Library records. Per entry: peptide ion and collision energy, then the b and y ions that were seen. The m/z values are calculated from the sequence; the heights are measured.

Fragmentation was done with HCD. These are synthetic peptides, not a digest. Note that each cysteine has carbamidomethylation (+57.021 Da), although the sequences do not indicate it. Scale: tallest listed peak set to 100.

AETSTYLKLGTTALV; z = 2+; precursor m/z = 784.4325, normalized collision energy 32
118.086, int 9 y1;
201.087, int 100 b2;
231.170, int 65 y2;
302.135, int 39 b3;
302.207, int 2 y3;
389.167, int 5 b4;
403.255, int 2 y4;
490.214, int 6 b5;
633.832, int 4 b12++;
653.278, int 12 b6;
674.408, int 6 y7;
766.362, int 9 b7;
802.503, int 30 y8;
894.457, int 4 b8;
915.587, int 26 y9;
1007.541, int 13 b9;
1064.562, int 7 b10;
1078.651, int 19 y10;
1165.610, int 4 b11;
1179.698, int 8 y11;
1266.730, int 8 y12;
1337.695, int 12 b13;
1367.778, int 5 y13

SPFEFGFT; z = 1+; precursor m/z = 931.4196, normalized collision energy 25
185.092, int 9 b2;
267.134, int 5 y2;
324.155, int 2 y3;
332.160, int 23 b3;
461.203, int 100 b4;
471.224, int 12 y4;
600.266, int 11 y5;
608.271, int 62 b5;
665.293, int 47 b6;
747.335, int 4 y6;
812.361, int 54 b7;
844.388, int 6 y7

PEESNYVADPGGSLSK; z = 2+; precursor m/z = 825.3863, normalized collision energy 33
147.113, int 3 y1;
227.103, int 25 b2;
234.145, int 8 y2;
347.229, int 4 y3;
356.145, int 21 b3;
434.261, int 4 y4;
443.177, int 8 b4;
491.282, int 3 y5;
548.304, int 3 y6;
557.220, int 6 b5;
645.357, int 100 y7;
720.284, int 9 b6;
760.384, int 9 y8;
819.352, int 3 b7;
831.421, int 16 y9;
890.389, int 1 b8;
930.489, int 13 y10;
1005.416, int 5 b9;
1093.552, int 5 y11;
1207.595, int 3 y12;
1294.627, int 4 y13;
1303.544, int 1 b13;
1423.670, int 3 y14;
1552.713, int 1 y15

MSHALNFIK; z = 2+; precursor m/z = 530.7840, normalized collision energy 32
147.113, int 54 y1;
219.080, int 6 b2;
260.197, int 15 y2;
356.139, int 19 b3;
401.189, int 2 b7++;
407.265, int 5 y3;
421.748, int 100 y7++;
427.176, int 13 b4;
465.264, int 42 y8++;
521.308, int 8 y4;
540.260, int 9 b5;
634.392, int 21 y5;
654.303, int 17 b6;
705.429, int 51 y6;
801.371, int 39 b7;
842.488, int 16 y7;
914.455, int 7 b8;
929.520, int 15 y8

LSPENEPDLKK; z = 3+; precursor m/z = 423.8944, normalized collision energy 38
147.113, int 63 y1;
194.650, int 25 y3++;
201.123, int 59 b2;
275.208, int 65 y2;
298.176, int 6 b3;
300.689, int 17 y5++;
388.292, int 60 y3;
503.319, int 24 y4;
535.280, int 14 y9++;
541.262, int 3 b5;
600.372, int 100 y5;
729.414, int 6 y6;
767.357, int 5 b7;
843.457, int 36 y7;
972.500, int 25 y8

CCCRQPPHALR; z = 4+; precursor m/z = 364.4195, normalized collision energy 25
175.119, int 41 y1;
180.124, int 5 y3++;
248.653, int 5 y4++;
288.203, int 10 y2;
297.180, int 11 y5++;
319.104, int 6 b4++;
325.526, int 16 y8+++;
345.706, int 21 y6++;
359.240, int 58 y3;
378.870, int 78 y9+++;
383.133, int 22 b5++;
409.735, int 6 y7++;
431.659, int 6 b6++;
432.213, int 100 y10+++;
496.299, int 14 y4;
593.352, int 23 y5;
637.200, int 5 b4

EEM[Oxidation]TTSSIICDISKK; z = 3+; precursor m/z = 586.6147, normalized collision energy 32
147.113, int 44 y1;
259.092, int 3 b2;
275.208, int 11 y2;
362.240, int 19 y3;
375.694, int 13 y6++;
432.236, int 23 y7++;
475.324, int 14 y4;
488.778, int 8 y8++;
532.294, int 17 y9++;
575.810, int 40 y10++;
590.351, int 23 y5;
626.334, int 46 y11++;
676.858, int 39 y12++;
750.376, int 100 y13++;
750.381, int 100 y6;
806.366, int 6 b14++;
863.466, int 59 y7;
976.550, int 10 y8;
1063.582, int 11 y9;
1150.614, int 13 y10;
1251.661, int 6 y11

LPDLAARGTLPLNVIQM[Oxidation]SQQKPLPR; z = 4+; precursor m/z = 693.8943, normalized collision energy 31
175.119, int 15 y1;
211.144, int 65 b2;
272.172, int 27 y2;
326.171, int 33 b3;
385.256, int 6 y3;
439.255, int 16 b4;
447.915, int 7 y11+++;
448.253, int 45 b9++;
477.280, int 18 y8++;
482.309, int 71 y4;
504.795, int 21 b10++;
550.798, int 31 y9++;
553.322, int 25 b11++;
588.998, int 59 y15+++;
609.864, int 8 b12++;
614.827, int 52 y10++;
660.375, int 14 y17+++;
666.885, int 25 b13++;
671.369, int 100 y11++;
716.420, int 15 b14++;
720.903, int 44 y12++;
738.462, int 12 y6;
755.095, int 11 y20+++;
777.925, int 81 y13++;
778.774, int 31 y21+++;
816.469, int 35 y22+++;
834.467, int 23 y14++;
834.468, int 23 b23+++;
854.811, int 71 y23+++;
866.521, int 29 y7;
882.993, int 47 y15++;
887.162, int 87 y24+++;
895.500, int 64 b9;
953.553, int 26 y8;
1008.584, int 48 b10;
1100.588, int 14 y9;
1105.636, int 14 b11;
1228.647, int 13 y10

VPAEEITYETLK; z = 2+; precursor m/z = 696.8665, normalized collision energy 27
147.113, int 4 y1;
197.128, int 9 b2;
260.197, int 2 y2;
268.166, int 4 b3;
361.245, int 4 y3;
377.703, int 1 y6++;
397.208, int 4 b4;
490.287, int 3 y4;
498.766, int 1 y8++;
526.251, int 4 b5;
563.287, int 1 y9++;
598.806, int 1 y10++;
639.335, int 2 b6;
647.332, int 100 y11++;
653.350, int 5 y5;
740.383, int 1 b7;
754.398, int 12 y6;
867.482, int 8 y7;
903.446, int 1 b8;
996.525, int 8 y8;
1032.488, int 1 b9;
1125.567, int 10 y9;
1196.604, int 15 y10;
1246.620, int 1 b11;
1293.657, int 3 y11

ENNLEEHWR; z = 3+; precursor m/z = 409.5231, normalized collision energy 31
175.119, int 46 y1;
244.093, int 4 b2;
249.632, int 50 y3++;
314.154, int 20 y4++;
361.198, int 100 y2;
378.675, int 29 y5++;
435.217, int 30 y6++;
492.238, int 8 y7++;
498.257, int 59 y3;
549.260, int 3 y8++;
627.300, int 58 y4;
756.342, int 58 y5;
869.426, int 10 y6

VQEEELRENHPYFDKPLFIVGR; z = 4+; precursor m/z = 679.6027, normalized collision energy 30
175.119, int 13 y1;
228.134, int 54 b2;
232.140, int 10 y2;
331.209, int 27 y3;
357.177, int 10 b3;
401.253, int 41 y7++;
444.293, int 47 y4;
465.300, int 8 y8++;
484.606, int 31 y12+++;
568.307, int 4 y14+++;
591.361, int 84 y5;
596.348, int 18 y10++;
632.799, int 23 b10++;
677.880, int 14 y11++;
701.050, int 8 y17+++;
704.445, int 23 y6;
709.016, int 17 b17+++;
726.406, int 77 y12++;
744.064, int 5 y18+++;
758.039, int 6 b18+++;
762.857, int 7 b12++;
787.078, int 20 y19+++;
801.498, int 66 y7;
830.092, int 100 y20+++;
836.392, int 10 b13++;
872.778, int 27 y21+++;
893.905, int 18 b14++;
929.593, int 9 y8;
957.953, int 25 b15++;
1013.490, int 6 b8;
1044.620, int 5 y9;
1115.592, int 5 y18++;
1127.533, int 12 b9;
1191.688, int 7 y10;
1264.592, int 18 b10

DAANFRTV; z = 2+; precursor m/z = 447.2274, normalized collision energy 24
118.086, int 4 y1;
187.071, int 77 b2;
219.134, int 6 y2;
258.108, int 22 b3;
318.677, int 3 y5++;
338.164, int 1 b6++;
354.195, int 15 y6++;
372.151, int 6 b4;
375.235, int 15 y3;
388.688, int 1 b7++;
389.714, int 3 y7++;
519.220, int 2 b5;
522.303, int 40 y4;
636.346, int 86 y5;
675.321, int 6 b6;
707.383, int 100 y6;
776.369, int 4 b7;
778.421, int 1 y7

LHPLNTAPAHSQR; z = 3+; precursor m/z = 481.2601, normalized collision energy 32
175.119, int 9 y1;
251.150, int 100 b2;
264.138, int 8 y4++;
338.692, int 4 b6++;
348.183, int 19 y6++;
383.701, int 4 y7++;
390.210, int 10 y3;
491.247, int 11 y9++;
527.268, int 15 y4;
547.789, int 9 y10++;
575.330, int 4 b5;
596.315, int 56 y11++;
598.306, int 9 y5;
676.378, int 8 b6;
695.358, int 94 y6;
747.415, int 4 b7;
766.395, int 20 y7;
867.443, int 11 y8;
981.486, int 20 y9;
1094.570, int 3 y10

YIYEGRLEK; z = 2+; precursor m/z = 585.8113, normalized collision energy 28
147.113, int 4 y1;
276.155, int 1 y2;
277.155, int 22 b2;
366.206, int 1 y6++;
389.239, int 1 y3;
440.218, int 3 b3;
447.738, int 23 y7++;
448.237, int 7 b7++;
504.280, int 10 y8++;
512.759, int 1 b8++;
545.341, int 1 y4;
569.261, int 1 b4;
602.362, int 13 y5;
731.405, int 18 y6;
782.383, int 1 b6;
894.468, int 100 y7;
895.467, int 31 b7;
1007.552, int 6 y8;
1024.510, int 7 b8